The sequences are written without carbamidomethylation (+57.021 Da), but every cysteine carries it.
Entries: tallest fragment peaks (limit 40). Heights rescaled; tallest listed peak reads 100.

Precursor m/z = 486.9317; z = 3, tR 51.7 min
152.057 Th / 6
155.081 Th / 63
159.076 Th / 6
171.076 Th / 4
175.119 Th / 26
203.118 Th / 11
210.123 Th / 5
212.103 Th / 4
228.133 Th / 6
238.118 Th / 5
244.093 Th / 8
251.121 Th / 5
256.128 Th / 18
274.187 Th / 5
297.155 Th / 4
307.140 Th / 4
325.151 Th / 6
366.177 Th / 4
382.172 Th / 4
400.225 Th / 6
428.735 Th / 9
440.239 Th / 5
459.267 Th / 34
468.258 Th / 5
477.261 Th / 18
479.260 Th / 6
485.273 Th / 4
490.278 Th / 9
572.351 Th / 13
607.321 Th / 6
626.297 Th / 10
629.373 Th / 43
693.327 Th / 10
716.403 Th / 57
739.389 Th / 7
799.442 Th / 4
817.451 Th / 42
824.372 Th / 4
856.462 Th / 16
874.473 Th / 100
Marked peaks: 175.119 -> y1, 626.297 -> y5, 739.389 -> y6, 607.321 -> b5, 479.260 -> b4, 440.239 -> y3, 366.177 -> b3
Matches:
1) HVEIQILADQHR (90%)
PTMs: none
Calculated mass: 1457.7739 Da
Precursor error: -0.4 ppm
Explained intensity: 11%
Taxon: Cupriavidus metallidurans
Precursor neutral mass: 1457.773 Da

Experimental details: Sample organism: Cupriavidus metallidurans CH34. The proteins were cleaved with trypsin. MS instrument: Orbitrap Exploris 480 | fragmentation: HCD.